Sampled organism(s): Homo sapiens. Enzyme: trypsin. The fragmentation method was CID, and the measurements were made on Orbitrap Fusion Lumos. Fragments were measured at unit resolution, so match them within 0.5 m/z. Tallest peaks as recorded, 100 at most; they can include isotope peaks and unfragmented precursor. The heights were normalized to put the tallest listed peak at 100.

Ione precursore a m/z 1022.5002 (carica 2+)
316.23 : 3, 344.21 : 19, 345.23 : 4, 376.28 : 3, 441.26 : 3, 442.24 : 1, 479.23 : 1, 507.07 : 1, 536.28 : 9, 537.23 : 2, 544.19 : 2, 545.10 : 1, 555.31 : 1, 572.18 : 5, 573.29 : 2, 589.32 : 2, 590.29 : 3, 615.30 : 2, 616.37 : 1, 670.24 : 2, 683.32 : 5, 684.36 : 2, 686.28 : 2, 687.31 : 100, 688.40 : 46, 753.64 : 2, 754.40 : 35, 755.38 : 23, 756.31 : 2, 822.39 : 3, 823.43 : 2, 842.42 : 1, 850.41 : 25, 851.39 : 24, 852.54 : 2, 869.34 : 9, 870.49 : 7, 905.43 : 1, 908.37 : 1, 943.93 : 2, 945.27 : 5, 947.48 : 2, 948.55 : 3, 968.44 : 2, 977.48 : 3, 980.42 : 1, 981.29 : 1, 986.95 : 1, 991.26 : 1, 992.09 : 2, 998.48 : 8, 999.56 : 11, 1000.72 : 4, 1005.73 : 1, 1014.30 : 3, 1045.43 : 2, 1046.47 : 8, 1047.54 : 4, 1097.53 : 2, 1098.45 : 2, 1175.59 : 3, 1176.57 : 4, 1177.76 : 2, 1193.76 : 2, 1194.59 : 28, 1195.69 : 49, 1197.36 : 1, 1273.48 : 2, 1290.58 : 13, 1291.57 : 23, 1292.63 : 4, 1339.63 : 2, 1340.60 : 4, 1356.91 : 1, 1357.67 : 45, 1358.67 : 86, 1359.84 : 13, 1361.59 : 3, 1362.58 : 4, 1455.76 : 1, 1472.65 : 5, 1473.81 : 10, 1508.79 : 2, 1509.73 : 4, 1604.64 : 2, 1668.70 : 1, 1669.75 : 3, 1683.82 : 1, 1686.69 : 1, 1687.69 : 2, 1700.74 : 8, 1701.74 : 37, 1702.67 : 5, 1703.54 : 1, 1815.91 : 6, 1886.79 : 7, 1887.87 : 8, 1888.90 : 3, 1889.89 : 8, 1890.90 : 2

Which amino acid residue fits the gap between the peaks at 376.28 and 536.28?
The residue mass of cysteine (C) with carbamidomethylation is 160.03, which matches the gap of 160.00.

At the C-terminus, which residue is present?
It is lysine (K).

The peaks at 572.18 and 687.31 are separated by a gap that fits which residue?
For a gap of 115.13, the match is aspartate (D), with residue mass 115.03.

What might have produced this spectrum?
  (tmt)-NPMDYPVEDAFC(cam)K(tmt) (99%)

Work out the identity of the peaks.
  316.23 a1+
  344.21 b1+
  376.28 y1+
  441.26 b2+
  442.24 b2+ isotope
  536.28 y2+
  537.23 y2+ isotope
  555.31 b3-NH3+
  572.18 b3+
  573.29 b3+ isotope
  670.24 b4-NH3+
  683.32 y3+
  684.36 y3+ isotope
  687.31 b4+
  688.40 b4+ isotope
  754.40 y4+
  822.39 a5+
  850.41 b5+
  869.34 y5+
  947.48 b6+
  998.48 y6+
  1046.47 b7+
  1047.54 b7+ isotope
  1175.59 b8+
  1176.57 y8-H2O+
  1177.76 y8-H2O+ isotope
  1194.59 y8+
  1290.58 b9+
  1339.63 y9-H2O+
  1340.60 y9-NH3+
  1357.67 y9+
  1361.59 b10+
  1472.65 y10+
  1508.79 b11+
  1668.70 b12+
  1700.74 y12+

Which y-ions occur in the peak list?
y1, y2, y3, y4, y5, y6, y8, y9, y10 and y12.

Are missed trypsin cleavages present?
The peptide contains none.

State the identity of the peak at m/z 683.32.
mz=683.32; ion=y3+; description=the last 3 residues (FCK), charge 1+

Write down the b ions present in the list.
b1, b2, b3, b4, b5, b6, b7, b8, b9, b10, b11 and b12.